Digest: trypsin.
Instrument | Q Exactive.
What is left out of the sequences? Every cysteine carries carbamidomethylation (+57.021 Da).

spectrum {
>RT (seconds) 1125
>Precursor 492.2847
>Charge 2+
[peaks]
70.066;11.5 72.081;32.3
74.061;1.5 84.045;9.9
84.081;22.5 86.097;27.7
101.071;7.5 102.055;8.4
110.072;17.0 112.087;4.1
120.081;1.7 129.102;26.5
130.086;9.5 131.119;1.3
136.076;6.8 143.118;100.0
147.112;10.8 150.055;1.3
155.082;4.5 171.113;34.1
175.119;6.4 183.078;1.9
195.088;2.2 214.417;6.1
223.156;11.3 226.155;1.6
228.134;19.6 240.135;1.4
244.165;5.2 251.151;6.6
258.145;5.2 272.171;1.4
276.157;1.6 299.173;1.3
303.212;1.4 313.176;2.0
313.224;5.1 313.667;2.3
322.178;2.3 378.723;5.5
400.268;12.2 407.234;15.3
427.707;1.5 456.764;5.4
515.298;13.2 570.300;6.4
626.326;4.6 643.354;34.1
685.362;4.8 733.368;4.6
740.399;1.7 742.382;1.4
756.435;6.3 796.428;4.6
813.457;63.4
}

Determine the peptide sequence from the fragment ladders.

Precursor at m/z 492.2847 and 2+, hence neutral mass 982.555 Da.

y series, read from the C-terminus, starting from water plus a proton (19.018):
y1 147.112: +128.094 = K
y2 244.165: +97.053 = P
y3 400.268: +156.103 = R
y4 515.298: +115.030 = D
y5 643.354: +128.056 = Q
y6 756.435: +113.081 = L/I
y7 813.457: +57.022 = G
Between the last y ion and the whole peptide (MH+): 170.11 = a gap consistent with A + V, or G + L/I

For the b series, read from the N-terminus and start from a proton (1.007):
b2 171.113: +170.106 = a gap consistent with A + V, or G + L/I
b3 228.134: +57.021 = G
b 740.399: +512.265 = an unresolved gap
Delta (MH+ - H2O - last b): 225.15 = a gap consistent with K + P

So far the sequence reads [gap 170.106]GLQDRPK, with masses in place of the unread parts. Leu and Ile weigh the same, so both are written L.

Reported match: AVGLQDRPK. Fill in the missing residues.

The gap of 170.106 is AV, calculated 170.106.
The whole peptide comes to 982.556 Da, against 982.555 measured.

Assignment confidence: very high
Labelled peaks: {"y1": 147.112, "y2": 244.165, "y3": 400.268, "y4": 515.298, "y5": 643.354, "y5++": 322.178, "y6": 756.435, "y6++": 378.723, "y7": 813.457, "y7++": 407.234, "y8++": 456.764, "b2": 171.113, "b3": 228.134, "b7": 740.399, "y1-H2O": 129.102, "y1-NH3": 130.086, "y2-H2O": 226.155, "y5-NH3": 626.326, "y5-H2O++": 313.176, "y5-NH3++": 313.667, "y7-NH3": 796.428, "a2": 143.118, "GLQ internal": 299.173, "imm(P)": 70.066, "imm(V)": 72.081, "imm(Q-NH3)": 84.045, "imm(K-NH3)": 84.081, "imm(L/I)": 86.097, "imm(Q)": 101.071, "imm(R-NH3)": 112.087}